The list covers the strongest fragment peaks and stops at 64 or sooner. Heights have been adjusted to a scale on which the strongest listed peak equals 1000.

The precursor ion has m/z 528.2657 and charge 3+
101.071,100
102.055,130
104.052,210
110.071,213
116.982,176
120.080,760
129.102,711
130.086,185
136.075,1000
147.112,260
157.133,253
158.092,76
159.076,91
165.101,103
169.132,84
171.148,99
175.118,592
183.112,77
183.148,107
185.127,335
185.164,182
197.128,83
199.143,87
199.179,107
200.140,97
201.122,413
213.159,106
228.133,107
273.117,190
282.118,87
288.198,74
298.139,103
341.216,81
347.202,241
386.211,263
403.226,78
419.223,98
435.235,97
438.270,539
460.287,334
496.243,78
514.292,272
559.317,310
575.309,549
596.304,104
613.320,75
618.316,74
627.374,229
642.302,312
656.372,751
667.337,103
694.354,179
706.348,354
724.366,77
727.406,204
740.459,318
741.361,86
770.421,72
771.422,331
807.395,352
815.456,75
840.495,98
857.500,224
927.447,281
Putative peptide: TGNLQVYTMDLATR
Confidence: 0.99
Modifications: none
Elemental formula: C67H111N19O23S
Calculated monoisotopic mass: 1581.7821 Da
Precursor mass error: -4.3 ppm
Cleavages seen: 10 of 13
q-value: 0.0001
From protein: Tol-Pal system protein TolB (tolB, Q9KR11)
Protein's organism: Vibrio cholerae
Peak labels:
  136.075 imm. Y
  175.118 y1
  575.309 y5
  706.348 y6
  807.395 y7
  460.287 y4
  347.202 y3
  104.052 imm. M
  273.117 b3
  596.304 b6-NH3
  165.101 y3-H2O 2+
  101.071 imm. Q
  159.076 b2
  741.361 y13 2+
  341.216 int(LQV)
  496.243 b5-H2O
  158.092 y1-NH3
  613.320 b6

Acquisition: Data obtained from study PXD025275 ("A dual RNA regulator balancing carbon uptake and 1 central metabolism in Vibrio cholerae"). Sample origin: Vibrio cholerae O1 biovar El Tor str. N16961. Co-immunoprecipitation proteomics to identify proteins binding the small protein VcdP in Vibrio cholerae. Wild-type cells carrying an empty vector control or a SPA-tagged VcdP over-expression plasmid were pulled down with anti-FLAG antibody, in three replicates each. Sample conditions: material: cell lysate immunoprecipitate; genotype: wild type with SPA-tagged vcdP over-expression plasmid; treatment: anti-FLAG pull-down; medium: LB; time: mid-log phase. The digesting enzyme was trypsin. Instrument: Q Exactive Plus; fragmentation: HCD.